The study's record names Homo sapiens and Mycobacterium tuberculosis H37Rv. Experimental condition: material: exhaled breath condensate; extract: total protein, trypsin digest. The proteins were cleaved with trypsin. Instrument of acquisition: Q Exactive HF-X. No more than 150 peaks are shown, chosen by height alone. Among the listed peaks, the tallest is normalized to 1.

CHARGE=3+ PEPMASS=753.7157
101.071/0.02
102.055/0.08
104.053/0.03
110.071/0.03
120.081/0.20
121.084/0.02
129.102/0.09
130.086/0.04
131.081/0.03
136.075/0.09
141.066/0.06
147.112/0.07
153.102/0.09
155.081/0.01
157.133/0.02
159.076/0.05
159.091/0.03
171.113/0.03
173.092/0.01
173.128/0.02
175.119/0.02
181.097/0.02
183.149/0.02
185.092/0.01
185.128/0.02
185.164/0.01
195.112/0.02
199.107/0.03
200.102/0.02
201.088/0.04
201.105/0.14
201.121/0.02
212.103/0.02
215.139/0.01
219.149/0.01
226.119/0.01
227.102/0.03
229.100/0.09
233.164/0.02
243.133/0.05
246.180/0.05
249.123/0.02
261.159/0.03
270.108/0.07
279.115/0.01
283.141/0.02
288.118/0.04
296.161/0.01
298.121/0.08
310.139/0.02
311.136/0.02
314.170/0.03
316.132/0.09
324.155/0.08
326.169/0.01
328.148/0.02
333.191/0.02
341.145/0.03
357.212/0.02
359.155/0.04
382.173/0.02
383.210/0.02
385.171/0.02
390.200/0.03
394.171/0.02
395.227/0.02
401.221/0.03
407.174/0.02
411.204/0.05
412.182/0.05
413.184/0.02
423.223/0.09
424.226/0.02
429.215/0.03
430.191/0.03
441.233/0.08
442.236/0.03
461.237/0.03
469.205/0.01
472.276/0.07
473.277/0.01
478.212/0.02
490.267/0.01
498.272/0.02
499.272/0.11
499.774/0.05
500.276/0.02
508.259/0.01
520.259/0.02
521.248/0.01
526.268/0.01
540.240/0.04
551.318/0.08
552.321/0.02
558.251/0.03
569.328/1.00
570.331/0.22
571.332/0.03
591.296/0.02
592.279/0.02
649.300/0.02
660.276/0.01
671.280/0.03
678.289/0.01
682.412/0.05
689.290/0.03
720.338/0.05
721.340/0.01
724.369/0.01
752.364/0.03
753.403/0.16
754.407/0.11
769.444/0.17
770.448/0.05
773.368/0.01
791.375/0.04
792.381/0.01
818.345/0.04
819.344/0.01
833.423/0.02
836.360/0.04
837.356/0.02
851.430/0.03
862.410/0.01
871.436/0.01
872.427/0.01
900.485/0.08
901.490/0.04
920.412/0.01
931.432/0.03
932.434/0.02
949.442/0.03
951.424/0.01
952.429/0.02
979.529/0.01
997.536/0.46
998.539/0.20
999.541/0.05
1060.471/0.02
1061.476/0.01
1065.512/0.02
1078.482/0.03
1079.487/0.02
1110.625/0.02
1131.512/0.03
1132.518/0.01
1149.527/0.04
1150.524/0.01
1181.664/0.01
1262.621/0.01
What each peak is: y1 (147.112) | y2 (246.180) | y4 (472.276) | y5 (569.328) | y6 (682.412) | y7 (769.444) | y8 (900.485) | y9 (997.536) | y9²⁺ (499.272) | y10 (1110.625) | y11 (1181.664) | b2 (159.076) | b3 (288.118) | b4 (359.155) | b5 (430.191) | b7 (558.251) | b8 (689.290) | b9 (836.360) | b10 (949.442) | b11 (1078.482) | b12 (1149.527) | y1-H2O (129.102) | y1-NH3 (130.086) | y3-H2O (357.212) | y5-H2O (551.318) | y9-H2O (979.529) | y9-H2O²⁺ (490.267) | b2-H2O (141.066) | b3-H2O (270.108) | b4-H2O (341.145) | b5-H2O (412.182) | b6-H2O (469.205) | b7-H2O (540.240) | b8-H2O (671.280) | b9-H2O (818.345) | b10-H2O (931.432) | b11-H2O (1060.471) | b12-H2O (1131.512) | a2 (131.081) | int. AI-CO (157.133) | int. EA-CO (173.092) | int. SI-CO (173.128) | int. AI (185.128) | int. PP (195.112) | int. PE-CO (199.107) | int. AAG (200.102) | int. EA (201.088) | int. PM-CO (201.105) | int. SI (201.121) | int. LE-CO (215.139) | int. PE (227.102) | int. PM (229.100) | int. FL-CO (233.164) | int. LE (243.133) | int. FL (261.159) | int. MF (279.115) | int. LEA-H2O (296.161) | int. PMS-H2O (298.121) | int. LEA (314.170) | int. PMS (316.132) | int. PPE (324.155) | int. PEV (326.169) | int. FLE (390.200) | int. SIPP (395.227) | int. GAMF (407.174) | int. PPEV (423.223) | int. IPMS (429.215) | int. FLEA (461.237) | int. PMSIP (526.268) | imm(E) (102.055) | imm(M) (104.053) | imm(F) (120.081) | imm(F) M+1 (121.084) | b5-H2O M+1 (413.184) | int. PPEV M+1 (424.226) | y4 M+1 (473.277) | y9²⁺ M+1 (499.774) | y9²⁺ M+2 (500.276) | y5-H2O M+1 (552.321) | y5 M+1 (570.331) | y5 M+2 (571.332) | y7 M+1 (770.448) | b9-H2O M+1 (819.344) | b9 M+1 (837.356) | y8 M+1 (901.490) | b10-H2O M+1 (932.434) | y9 M+1 (998.539) | y9 M+2 (999.541) | b11-H2O M+1 (1061.476) | b11 M+1 (1079.487) | b12-H2O M+1 (1132.518) | b12 M+1 (1150.524)
Proposed sequence: GTEAAGAMFLEAIPMSIPPEVK
Probability: 0.99
Modified residues: none
Calculated mass: 2258.1327 Da
Intensity explained: 78%
Bond coverage: 18 of 21
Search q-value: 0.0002
From protein: Alpha-1-antitrypsin (SERPINA1, P01009)
Protein positions: 368-389
Taxon: Homo sapiens
Order taken from the database: G1-T2, G6-A7, P19-E20